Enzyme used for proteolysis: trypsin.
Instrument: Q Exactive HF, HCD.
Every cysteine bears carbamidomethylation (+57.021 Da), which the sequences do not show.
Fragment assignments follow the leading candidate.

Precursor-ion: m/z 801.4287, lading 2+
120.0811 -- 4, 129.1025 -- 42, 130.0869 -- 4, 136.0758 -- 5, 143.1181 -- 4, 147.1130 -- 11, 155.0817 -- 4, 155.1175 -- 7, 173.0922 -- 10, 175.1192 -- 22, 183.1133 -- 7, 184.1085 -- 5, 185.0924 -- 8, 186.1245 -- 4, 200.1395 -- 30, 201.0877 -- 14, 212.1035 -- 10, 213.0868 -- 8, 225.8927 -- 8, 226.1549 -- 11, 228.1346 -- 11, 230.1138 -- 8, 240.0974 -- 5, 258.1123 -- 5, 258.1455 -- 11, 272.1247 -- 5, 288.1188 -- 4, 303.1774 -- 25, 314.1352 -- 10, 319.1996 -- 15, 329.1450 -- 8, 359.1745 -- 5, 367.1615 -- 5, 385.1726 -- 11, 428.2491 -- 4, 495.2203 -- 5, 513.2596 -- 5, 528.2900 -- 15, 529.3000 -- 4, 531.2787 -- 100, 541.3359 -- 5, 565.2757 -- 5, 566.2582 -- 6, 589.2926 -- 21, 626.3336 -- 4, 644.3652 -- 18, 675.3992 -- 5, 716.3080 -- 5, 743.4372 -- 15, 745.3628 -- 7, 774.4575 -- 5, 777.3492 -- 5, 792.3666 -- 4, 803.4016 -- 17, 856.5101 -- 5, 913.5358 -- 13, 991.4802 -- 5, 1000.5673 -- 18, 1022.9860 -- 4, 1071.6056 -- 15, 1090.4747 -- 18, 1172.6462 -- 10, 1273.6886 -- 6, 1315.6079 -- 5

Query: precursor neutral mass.
M = (m/z − 1.00728) × 2 = 1600.843 Da.

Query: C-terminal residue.
Residue: lysine (K).

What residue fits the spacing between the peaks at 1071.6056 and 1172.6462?
A residue mass of 101.0477, that of threonine (T), matches the observed gap of 101.0406.

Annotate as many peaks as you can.
147.1130	y1 +K
319.1996	y3 +TA
531.2787	y5 +PD
644.3652	y6 +I
743.4372	y7 +V
856.5101	y8 +L
913.5358	y9 +G
1000.5673	y10 +S
1071.6056	y11 +A
1172.6462	y12 +T
1273.6886	y13 +T
201.0877	b2 +AE
329.1450	b3 +Q
129.1025	y1-H2O
130.0869	y1-NH3
200.1395	y2-H2O
513.2596	y5-H2O
173.0922	a2
258.1455	internal SGL
288.1188	internal DTA
314.1352	internal PDT
385.1726	internal PDTA

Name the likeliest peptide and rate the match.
{"AEQTTASGLVIPDTAK": "near certain, 99%"}

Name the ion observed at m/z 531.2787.
m/z 531.2787 = y5; the last 5 residues (PDTAK), charge 1+.

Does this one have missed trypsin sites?
No missed sites.

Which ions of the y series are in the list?
y1, y3, y5, y6, y7, y8, y9, y10, y11, y12 and y13.

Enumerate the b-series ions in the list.
b2 and b3.